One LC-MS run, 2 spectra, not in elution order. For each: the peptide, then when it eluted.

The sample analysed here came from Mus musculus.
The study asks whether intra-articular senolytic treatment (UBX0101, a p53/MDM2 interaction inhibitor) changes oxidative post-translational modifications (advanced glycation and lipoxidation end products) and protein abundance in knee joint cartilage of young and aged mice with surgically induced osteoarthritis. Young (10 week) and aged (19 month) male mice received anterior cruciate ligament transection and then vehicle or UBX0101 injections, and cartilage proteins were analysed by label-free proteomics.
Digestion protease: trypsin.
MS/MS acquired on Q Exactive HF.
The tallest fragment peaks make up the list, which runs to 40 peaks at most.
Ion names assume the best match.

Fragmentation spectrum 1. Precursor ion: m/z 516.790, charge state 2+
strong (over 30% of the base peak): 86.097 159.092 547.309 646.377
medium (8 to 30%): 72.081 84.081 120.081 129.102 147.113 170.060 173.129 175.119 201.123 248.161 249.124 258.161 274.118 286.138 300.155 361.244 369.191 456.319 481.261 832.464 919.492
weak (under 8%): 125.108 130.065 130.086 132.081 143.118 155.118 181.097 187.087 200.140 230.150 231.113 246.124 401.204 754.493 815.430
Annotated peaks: {"147.113": "y1", "248.161": "y2", "361.244": "y3", "547.309": "y5", "646.377": "y6", "832.464": "y7", "919.492": "y8", "201.123": "b2", "129.102": "y1-H2O", "130.086": "y1-NH3", "230.150": "y2-H2O", "815.430": "y7-NH3", "369.191": "b3-H2O", "173.129": "a2", "246.124": "internal SW-CO", "274.118": "internal SW", "286.138": "internal VGE", "300.155": "internal GEL", "401.204": "internal GELT", "72.081": "imm V", "84.081": "imm K-NH3", "86.097": "imm L/I", "159.092": "imm W"}
Putative peptide: LSWVGELTK [99%]
tR = 40.0 min

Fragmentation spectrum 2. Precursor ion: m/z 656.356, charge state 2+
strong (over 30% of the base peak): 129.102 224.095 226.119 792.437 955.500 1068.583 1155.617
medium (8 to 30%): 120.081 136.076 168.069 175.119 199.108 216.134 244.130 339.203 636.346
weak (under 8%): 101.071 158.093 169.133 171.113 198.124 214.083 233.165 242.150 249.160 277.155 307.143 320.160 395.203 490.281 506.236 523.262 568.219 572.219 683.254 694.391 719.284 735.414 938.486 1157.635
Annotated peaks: {"175.119": "y1", "395.203": "y3", "523.262": "y4", "636.346": "y5", "735.414": "y6", "792.437": "y7", "955.500": "y8", "1068.583": "y9", "1155.617": "y10", "244.130": "b2", "158.093": "y1-NH3", "506.236": "y4-NH3", "226.119": "b2-H2O", "339.203": "b3-H2O", "129.102": "a1", "216.134": "a2", "242.150": "internal IQ", "249.160": "internal IY-CO", "277.155": "internal IY", "320.160": "internal YGV", "101.071": "imm Q", "136.076": "imm Y"}
Putative peptide: (cam)-VSIYGVIQGYR [85%]
tR = 43.6 min